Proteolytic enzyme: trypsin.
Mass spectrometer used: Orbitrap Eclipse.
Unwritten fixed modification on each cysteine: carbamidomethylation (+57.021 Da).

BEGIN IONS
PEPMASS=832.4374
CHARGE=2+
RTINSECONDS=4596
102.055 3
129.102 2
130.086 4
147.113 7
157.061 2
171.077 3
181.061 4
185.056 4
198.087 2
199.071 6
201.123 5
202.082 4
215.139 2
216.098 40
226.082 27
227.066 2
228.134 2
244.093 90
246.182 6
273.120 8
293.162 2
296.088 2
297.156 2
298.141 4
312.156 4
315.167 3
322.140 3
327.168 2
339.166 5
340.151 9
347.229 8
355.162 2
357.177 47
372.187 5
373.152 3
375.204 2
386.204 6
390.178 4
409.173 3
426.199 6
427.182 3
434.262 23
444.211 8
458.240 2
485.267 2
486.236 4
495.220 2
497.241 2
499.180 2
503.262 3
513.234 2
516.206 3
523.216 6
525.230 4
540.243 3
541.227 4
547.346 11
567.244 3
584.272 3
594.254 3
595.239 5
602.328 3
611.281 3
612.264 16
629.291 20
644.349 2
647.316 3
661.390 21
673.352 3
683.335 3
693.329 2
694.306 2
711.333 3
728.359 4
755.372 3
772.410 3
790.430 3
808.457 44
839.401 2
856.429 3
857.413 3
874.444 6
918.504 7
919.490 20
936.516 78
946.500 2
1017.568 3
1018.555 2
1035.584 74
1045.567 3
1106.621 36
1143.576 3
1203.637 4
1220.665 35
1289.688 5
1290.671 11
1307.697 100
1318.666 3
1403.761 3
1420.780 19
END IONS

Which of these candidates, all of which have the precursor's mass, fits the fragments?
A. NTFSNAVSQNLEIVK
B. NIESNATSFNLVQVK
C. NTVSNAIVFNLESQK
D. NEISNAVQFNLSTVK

Answer: D

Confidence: secure
Annotation: 102.055: immonium E, 129.102: y1-H2O, 130.086: y1-NH3, 147.113: y1, 201.123: IS internal, 202.082: SN internal, 216.098: a2, 226.082: b2-H2O, 227.066: b2-NH3, 228.134: VQ internal, 244.093: b2, 246.182: y2, 273.120: SNA internal, 297.156: ISN-H2O internal, 315.167: ISN internal, 339.166: b3-H2O, 340.151: b3-NH3, 347.229: y3, 357.177: b3, 372.187: SNAV internal, 375.204: VQF internal, 386.204: ISNA internal, 390.178: QFN internal, 426.199: b4-H2O, 427.182: b4-NH3, 434.262: y4, 444.211: b4, 503.262: QFNL internal, 540.243: b5-H2O, 541.227: b5-NH3, 547.346: y5, 602.328: y11-NH3++, 611.281: b6-H2O, 612.264: b6-NH3, 629.291: b6, 661.390: y6, 711.333: b7-NH3, 728.359: b7, 808.457: y7, 918.504: y8-H2O, 919.490: y8-NH3, 936.516: y8, 1017.568: y9-H2O, 1018.555: y9-NH3, 1035.584: y9, 1106.621: y10, 1203.637: y11-NH3, 1220.665: y11, 1289.688: y12-H2O, 1290.671: y12-NH3, 1307.697: y12, 1403.761: y13-NH3, 1420.780: y13